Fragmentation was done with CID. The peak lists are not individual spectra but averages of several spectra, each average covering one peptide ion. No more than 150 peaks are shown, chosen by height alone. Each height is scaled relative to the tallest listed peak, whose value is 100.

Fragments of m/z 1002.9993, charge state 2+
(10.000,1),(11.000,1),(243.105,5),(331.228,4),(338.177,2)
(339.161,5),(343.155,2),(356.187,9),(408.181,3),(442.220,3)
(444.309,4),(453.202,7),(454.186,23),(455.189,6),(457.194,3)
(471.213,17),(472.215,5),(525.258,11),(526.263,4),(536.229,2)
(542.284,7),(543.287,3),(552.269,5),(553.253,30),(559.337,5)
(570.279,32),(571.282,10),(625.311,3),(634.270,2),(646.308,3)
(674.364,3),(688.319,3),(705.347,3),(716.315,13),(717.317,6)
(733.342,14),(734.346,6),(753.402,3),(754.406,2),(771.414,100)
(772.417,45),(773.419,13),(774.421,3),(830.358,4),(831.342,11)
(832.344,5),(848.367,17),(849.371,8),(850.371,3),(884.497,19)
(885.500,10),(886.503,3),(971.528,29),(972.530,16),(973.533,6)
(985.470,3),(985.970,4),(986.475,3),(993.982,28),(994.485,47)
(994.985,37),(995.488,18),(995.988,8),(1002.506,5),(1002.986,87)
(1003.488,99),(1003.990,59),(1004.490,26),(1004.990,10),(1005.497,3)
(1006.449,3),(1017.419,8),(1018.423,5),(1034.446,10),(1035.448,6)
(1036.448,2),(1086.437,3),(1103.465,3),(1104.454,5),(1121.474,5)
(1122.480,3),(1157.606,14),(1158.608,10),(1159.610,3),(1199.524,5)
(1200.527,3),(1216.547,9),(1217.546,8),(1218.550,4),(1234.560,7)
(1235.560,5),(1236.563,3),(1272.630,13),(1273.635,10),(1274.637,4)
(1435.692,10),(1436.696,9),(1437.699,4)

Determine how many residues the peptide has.
17 amino acid residues.

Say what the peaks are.
243.105: b2
331.228: y3
338.177: b3-H2O
339.161: b3-NH3
343.155: internal-NLD
356.187: b3
442.220: internal-NLDV
444.309: y4
453.202: b4-H2O
454.186: b4-NH3
455.189: b4-NH3+i
471.213: b4
472.215: b4+i
542.284: a5
543.287: a5+i
552.269: b5-H2O
553.253: b5-NH3
559.337: y5
570.279: b5
571.282: b5+i
625.311: internal-PDDLLA
674.364: y6
705.347: a6
716.315: b6-NH3
717.317: b6-NH3+i
733.342: b6
734.346: b6+i
753.402: y7-H2O
754.406: y7-H2O+i
771.414: y7
772.417: y7+i
773.419: y7+2i
774.421: y7+3i
830.358: b7-H2O
831.342: b7-NH3
832.344: b7-NH3+i
848.367: b7
849.371: b7+i
850.371: b7+2i
884.497: y8
885.500: y8+i
886.503: y8+2i
971.528: y9
972.530: y9+i
973.533: y9+2i
993.982: precursor-H2O(2+)
994.485: precursor-H2O(2+)+i
994.985: precursor-H2O(2+)+2i
995.488: precursor-H2O(2+)+3i
1002.986: precursor(2+)
1003.488: precursor(2+)+i
1003.990: precursor(2+)+2i
1004.490: precursor(2+)+3i
1006.449: a8
1017.419: b8-NH3
1018.423: b8-NH3+i
1034.446: b8
1035.448: b8+i
1036.448: b8+2i
1103.465: b9-H2O
1104.454: b9-NH3
1121.474: b9
1122.480: b9+i
1157.606: y10
1158.608: y10+i
1159.610: y10+2i
1216.547: b10-H2O
1217.546: b10-H2O+i
1218.550: b10-H2O+2i
1234.560: b10
1235.560: b10+i
1236.563: b10+2i
1272.630: y11
1273.635: y11+i
1274.637: y11+2i
1435.692: y12
1436.696: y12+i
1437.699: y12+2i

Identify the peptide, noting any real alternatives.
QNLDVYDWSIPDDLLAK (confidence 99%)

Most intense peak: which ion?
The ion observed at m/z 771.414 is y7. It represents the last 7 residues (PDDLLAK), charge 1+.